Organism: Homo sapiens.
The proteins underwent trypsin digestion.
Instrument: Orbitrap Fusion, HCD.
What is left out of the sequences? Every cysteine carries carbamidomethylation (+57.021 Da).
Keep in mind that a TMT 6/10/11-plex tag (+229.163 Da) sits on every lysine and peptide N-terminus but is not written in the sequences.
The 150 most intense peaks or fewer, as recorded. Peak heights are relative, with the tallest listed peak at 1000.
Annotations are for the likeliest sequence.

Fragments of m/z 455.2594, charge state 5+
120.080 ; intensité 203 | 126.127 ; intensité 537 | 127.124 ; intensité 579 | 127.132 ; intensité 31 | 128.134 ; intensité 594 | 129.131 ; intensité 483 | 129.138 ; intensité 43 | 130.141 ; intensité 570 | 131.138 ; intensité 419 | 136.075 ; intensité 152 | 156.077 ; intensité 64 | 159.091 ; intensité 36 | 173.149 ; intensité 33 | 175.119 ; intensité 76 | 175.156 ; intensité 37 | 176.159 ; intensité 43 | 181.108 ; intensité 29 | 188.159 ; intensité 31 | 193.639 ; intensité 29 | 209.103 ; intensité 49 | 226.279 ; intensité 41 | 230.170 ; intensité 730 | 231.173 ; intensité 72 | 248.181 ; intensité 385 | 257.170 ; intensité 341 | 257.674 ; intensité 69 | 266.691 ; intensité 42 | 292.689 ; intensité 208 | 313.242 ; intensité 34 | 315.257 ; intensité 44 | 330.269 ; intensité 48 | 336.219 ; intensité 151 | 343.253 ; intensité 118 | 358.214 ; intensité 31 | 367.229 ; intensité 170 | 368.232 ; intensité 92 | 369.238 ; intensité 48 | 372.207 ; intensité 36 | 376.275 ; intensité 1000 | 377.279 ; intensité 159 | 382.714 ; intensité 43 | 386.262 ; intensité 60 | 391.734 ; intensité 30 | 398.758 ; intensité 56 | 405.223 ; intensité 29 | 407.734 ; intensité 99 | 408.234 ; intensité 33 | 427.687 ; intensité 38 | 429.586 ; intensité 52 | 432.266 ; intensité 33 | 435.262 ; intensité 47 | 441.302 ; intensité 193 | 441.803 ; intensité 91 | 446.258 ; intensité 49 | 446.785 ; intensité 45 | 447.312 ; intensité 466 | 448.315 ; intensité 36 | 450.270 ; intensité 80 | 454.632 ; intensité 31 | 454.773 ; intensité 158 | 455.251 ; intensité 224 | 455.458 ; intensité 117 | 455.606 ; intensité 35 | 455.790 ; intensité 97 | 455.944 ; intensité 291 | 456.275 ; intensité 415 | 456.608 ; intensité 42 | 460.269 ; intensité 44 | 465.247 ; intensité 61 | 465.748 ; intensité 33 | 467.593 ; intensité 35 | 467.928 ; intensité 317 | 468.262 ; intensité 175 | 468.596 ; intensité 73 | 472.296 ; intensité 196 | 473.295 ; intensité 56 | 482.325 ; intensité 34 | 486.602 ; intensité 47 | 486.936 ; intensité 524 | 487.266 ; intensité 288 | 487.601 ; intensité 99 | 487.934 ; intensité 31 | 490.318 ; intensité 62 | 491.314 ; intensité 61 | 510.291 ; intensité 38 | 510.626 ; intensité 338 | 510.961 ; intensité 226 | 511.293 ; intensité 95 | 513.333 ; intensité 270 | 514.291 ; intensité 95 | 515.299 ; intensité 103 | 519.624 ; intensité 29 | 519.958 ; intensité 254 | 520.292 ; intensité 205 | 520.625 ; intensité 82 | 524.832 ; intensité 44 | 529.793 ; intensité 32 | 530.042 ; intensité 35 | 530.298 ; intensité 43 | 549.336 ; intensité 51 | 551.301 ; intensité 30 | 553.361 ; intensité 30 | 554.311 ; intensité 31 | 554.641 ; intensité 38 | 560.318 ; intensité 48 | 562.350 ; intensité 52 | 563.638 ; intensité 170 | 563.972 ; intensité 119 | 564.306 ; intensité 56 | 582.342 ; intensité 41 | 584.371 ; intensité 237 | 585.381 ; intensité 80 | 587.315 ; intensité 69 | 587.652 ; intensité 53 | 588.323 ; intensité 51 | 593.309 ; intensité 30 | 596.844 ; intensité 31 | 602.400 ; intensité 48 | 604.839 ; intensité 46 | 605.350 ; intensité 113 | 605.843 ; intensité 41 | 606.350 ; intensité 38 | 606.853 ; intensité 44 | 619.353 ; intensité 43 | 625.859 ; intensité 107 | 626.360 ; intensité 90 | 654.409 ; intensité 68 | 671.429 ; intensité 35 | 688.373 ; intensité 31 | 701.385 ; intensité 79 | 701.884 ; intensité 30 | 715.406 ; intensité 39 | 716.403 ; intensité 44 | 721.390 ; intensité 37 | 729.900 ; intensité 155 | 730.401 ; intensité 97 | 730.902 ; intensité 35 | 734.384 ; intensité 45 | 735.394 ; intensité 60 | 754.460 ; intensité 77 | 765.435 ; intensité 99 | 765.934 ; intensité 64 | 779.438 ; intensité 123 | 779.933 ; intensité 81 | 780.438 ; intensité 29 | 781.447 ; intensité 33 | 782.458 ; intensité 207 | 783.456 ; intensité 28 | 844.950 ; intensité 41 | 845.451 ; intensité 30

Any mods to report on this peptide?
No, none to report.

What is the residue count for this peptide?
14 amino acid residues.

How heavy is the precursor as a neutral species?
Computed: 2271.261 Da. Method: (m/z − 1.00728) × 5.

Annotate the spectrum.
376.275: y1 +K
513.333: y2 +H
257.170: y2^2
584.371: y3 +A
292.689: y3^2
715.406: y4 +M
193.639: b1^2 +R
407.734: b5^2
465.247: b6^2 +D
429.586: b7^3 +K
701.385: b8^2 +D
467.928: b8^3
729.900: b9^2 +G
486.936: b9^3
779.438: b10^2 +V
519.958: b10^3
844.950: b11^2 +M
563.638: b11^3
587.315: b12^3 +A
482.325: b2-NH3
553.361: b3-NH3
721.390: b9-NH3^2
230.170: whole tag
126.127: reporter
127.124: reporter
127.132: reporter
128.134: reporter
129.131: reporter
129.138: reporter
130.141: reporter
131.138: reporter
231.173: whole tag iso1
257.674: y2^2 iso1
377.279: y1 iso1
408.234: b5^2 iso1
465.748: b6^2 iso1
468.262: b8^3 iso1
468.596: b8^3 iso2
487.266: b9^3 iso1
487.601: b9^3 iso2
487.934: b9^3 iso3
520.292: b10^3 iso1
520.625: b10^3 iso2
563.972: b11^3 iso1
564.306: b11^3 iso2
587.652: b12^3 iso1
701.884: b8^2 iso1
730.401: b9^2 iso1
730.902: b9^2 iso2
779.933: b10^2 iso1
780.438: b10^2 iso2
845.451: b11^2 iso1

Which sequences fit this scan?
RLAEDDKDGVMAHK (confidence 0.99)

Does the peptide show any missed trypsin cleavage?
2, namely after R1 and K7.